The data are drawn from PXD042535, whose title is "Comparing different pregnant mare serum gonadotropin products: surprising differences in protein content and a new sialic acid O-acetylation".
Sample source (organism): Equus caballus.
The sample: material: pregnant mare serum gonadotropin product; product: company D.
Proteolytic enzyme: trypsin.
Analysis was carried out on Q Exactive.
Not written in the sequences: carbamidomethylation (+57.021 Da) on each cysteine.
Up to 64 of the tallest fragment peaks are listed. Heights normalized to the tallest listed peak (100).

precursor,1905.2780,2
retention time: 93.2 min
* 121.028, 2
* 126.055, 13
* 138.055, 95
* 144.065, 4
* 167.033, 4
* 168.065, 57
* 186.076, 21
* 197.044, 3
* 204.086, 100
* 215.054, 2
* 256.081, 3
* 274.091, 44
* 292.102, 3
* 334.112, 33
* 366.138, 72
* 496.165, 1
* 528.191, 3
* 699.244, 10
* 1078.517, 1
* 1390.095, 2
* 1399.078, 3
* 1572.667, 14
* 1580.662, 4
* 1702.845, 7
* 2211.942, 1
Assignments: -
Ranked matches: unknown